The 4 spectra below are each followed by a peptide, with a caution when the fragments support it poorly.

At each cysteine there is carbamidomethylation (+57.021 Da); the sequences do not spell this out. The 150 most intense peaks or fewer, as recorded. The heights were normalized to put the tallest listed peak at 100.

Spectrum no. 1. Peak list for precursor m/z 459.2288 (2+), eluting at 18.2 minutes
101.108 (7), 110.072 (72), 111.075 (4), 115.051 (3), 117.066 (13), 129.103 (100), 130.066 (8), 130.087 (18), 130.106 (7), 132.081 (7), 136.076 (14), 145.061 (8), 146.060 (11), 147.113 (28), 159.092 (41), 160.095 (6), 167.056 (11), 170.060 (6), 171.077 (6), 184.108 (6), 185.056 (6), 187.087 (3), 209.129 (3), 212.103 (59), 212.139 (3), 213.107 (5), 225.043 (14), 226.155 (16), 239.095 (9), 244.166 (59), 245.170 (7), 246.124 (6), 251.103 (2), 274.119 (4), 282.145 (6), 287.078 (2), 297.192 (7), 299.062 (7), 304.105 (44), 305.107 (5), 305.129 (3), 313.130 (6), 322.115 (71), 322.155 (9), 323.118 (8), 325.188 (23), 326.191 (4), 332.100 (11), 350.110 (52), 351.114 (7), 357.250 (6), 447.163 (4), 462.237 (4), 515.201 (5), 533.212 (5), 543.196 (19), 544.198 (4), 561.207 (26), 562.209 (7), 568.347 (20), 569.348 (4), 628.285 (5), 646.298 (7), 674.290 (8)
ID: none found

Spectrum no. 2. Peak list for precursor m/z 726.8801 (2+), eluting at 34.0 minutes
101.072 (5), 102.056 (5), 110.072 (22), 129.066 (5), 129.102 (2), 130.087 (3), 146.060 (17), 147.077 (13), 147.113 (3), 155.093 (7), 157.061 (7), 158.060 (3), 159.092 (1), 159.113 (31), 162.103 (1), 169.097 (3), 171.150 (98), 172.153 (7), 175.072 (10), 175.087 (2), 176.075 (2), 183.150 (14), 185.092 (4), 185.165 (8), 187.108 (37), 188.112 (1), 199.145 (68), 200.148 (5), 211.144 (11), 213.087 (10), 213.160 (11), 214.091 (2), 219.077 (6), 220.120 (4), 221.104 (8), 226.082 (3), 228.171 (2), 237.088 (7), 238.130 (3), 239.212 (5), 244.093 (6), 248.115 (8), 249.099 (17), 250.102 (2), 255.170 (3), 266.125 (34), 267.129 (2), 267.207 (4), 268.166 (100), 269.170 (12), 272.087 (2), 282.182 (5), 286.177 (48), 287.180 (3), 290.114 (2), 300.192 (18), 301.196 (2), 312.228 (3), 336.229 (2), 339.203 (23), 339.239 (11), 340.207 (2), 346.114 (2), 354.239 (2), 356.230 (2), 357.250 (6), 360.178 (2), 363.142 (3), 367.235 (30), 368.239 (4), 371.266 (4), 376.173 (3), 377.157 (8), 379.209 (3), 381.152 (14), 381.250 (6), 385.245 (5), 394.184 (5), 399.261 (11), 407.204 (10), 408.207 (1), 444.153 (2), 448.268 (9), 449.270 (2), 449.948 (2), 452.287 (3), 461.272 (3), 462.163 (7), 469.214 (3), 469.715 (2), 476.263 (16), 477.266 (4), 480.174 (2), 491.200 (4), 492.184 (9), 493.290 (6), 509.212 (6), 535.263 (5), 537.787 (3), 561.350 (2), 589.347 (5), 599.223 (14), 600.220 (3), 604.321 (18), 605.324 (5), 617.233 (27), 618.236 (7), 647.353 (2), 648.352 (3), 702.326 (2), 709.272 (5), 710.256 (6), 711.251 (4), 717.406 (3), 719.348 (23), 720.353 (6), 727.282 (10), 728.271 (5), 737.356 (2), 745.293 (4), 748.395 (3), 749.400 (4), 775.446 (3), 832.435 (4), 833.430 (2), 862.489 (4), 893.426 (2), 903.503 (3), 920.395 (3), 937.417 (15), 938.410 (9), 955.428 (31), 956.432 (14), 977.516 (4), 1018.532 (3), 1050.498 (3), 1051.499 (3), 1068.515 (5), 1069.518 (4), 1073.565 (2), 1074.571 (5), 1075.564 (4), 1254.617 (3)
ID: not identified

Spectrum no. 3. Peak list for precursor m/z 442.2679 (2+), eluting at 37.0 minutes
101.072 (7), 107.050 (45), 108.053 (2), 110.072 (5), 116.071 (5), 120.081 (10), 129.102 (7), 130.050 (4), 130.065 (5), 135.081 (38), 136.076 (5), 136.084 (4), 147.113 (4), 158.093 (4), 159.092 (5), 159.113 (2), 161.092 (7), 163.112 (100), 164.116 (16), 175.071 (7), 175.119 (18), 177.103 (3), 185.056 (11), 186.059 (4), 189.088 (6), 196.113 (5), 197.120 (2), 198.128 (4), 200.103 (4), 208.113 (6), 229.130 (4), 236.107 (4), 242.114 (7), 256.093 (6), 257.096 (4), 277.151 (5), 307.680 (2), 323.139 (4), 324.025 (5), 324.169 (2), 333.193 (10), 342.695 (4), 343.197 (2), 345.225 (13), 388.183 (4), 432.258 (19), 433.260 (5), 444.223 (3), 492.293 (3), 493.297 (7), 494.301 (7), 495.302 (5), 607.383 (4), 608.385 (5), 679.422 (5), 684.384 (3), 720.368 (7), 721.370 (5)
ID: no confident match

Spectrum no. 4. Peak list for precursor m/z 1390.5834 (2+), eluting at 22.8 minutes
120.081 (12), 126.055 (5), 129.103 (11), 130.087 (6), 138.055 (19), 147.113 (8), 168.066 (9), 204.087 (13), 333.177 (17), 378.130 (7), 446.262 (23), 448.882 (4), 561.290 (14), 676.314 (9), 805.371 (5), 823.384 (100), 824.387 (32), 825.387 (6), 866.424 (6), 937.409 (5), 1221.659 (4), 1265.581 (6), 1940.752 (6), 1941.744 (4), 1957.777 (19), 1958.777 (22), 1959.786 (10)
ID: no reliable match

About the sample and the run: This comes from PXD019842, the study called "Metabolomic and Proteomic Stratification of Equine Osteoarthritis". The specimen is from Equus caballus. Digestion enzyme: trypsin. Measured on Q Exactive.